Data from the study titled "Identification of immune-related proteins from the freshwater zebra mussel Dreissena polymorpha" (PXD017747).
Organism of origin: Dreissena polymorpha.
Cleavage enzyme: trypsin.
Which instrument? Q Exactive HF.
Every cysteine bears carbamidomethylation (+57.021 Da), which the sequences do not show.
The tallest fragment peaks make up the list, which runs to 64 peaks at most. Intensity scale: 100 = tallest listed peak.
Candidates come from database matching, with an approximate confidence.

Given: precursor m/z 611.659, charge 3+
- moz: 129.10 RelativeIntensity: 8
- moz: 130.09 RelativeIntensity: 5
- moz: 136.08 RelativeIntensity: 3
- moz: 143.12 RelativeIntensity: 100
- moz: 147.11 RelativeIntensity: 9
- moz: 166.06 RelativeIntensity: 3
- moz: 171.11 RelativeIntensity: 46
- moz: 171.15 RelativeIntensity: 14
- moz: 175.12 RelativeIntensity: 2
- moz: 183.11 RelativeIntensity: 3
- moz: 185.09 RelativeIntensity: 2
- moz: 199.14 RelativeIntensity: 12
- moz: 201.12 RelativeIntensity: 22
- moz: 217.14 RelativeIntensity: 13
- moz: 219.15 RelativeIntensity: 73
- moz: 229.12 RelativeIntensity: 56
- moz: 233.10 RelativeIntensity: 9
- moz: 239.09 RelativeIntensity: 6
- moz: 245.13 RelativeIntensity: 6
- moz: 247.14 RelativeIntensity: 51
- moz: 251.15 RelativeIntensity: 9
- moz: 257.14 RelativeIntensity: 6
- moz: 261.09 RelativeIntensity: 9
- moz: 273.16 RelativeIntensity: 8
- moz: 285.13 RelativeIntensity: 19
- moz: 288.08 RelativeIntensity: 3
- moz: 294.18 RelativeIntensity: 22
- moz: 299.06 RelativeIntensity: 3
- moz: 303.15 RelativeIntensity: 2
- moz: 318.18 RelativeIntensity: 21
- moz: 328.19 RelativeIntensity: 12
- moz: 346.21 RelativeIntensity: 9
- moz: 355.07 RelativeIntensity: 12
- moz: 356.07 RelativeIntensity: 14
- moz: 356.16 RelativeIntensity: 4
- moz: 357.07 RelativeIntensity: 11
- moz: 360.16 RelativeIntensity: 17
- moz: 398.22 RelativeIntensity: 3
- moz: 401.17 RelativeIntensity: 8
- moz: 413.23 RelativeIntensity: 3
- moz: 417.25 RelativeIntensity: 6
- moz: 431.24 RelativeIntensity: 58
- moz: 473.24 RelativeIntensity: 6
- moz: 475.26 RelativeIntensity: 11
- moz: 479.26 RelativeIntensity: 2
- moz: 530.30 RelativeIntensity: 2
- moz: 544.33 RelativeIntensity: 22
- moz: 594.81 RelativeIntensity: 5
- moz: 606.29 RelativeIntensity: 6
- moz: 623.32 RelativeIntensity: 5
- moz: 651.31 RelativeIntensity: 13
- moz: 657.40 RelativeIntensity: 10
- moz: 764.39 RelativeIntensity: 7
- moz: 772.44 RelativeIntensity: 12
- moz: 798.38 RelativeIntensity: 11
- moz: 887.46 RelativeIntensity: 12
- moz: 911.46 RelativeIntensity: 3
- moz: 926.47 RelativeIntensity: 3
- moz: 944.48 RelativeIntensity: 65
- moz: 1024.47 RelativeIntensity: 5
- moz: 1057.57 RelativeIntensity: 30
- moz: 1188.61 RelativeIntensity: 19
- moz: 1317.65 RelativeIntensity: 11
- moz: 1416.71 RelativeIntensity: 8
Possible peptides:
  AVFVVEMLGDDIIHFK, secure
Molecular formula: C86H133N19O23S
Calculated mass: 1831.9542 Da
Bond coverage: 14 of 15
Protein: Maltase (DPMN_083432, A0A9D3Y8W0)
Residues: 200-215
Precursor neutral mass: 1831.955 Da
Stretches of unproven order: A1-V2
Annotation: 147.11 = y1; 294.18 = y2; 431.24 = y3; 544.33 = y4; 657.40 = y5; 772.44 = y6; 887.46 = y7; 944.48 = y8; 1057.57 = y9; 1188.61 = y10; 594.81 = y10 2+; 1317.65 = y11; 1416.71 = y12; 171.11 = b2; 318.18 = b3; 417.25 = b4; 129.10 = y1-H2O; 130.09 = y1-NH3; 413.23 = y3-H2O; 926.47 = y8-H2O; 143.12 = a2; 171.15 = int VV-CO; 199.14 = int VV; 201.12 = int VE-CO; 217.14 = int ML-CO; 219.15 = int VF-CO; 229.12 = int VE; 233.10 = int EM-CO; 245.13 = int ML; 247.14 = int VF; 251.15 = int IH; 257.14 = int HF-CO; 261.09 = int EM; 285.13 = int HF; 288.08 = int GDD; 328.19 = int VVE; 346.21 = int VFV; 360.16 = int VEM; 398.22 = int IHF; 401.17 = int LGDD; 473.24 = int VEML; 475.26 = int FVVE; 479.26 = int DIIH